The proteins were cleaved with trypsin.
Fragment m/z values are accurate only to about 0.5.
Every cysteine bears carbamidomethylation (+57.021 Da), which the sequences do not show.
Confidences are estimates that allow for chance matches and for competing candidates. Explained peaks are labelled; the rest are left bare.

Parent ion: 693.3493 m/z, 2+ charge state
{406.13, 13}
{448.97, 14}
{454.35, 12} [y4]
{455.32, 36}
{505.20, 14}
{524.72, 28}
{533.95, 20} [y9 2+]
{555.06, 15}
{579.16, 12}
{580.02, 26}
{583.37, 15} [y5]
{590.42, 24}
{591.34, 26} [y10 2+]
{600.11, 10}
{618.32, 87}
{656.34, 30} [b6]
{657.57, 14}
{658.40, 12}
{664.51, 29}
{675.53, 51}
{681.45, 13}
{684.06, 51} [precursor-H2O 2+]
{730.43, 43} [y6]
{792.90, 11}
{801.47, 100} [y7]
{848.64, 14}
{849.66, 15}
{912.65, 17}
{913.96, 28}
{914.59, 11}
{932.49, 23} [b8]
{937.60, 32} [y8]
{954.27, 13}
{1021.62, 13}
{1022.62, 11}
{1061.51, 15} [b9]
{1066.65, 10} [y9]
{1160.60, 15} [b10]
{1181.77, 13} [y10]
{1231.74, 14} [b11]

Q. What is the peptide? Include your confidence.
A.
1. GFDEK[Label:13C(6)15N(2)]AFEEVAK[Label:13C(6)15N(2)]: 0.99

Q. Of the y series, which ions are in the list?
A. y4, y5, y6, y7, y8, y9 and y10.

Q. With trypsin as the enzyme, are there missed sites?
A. None present.

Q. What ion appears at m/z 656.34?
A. m/z 656.34 is identified as b6, representing the first 6 residues (GFDEKA), charge 1+.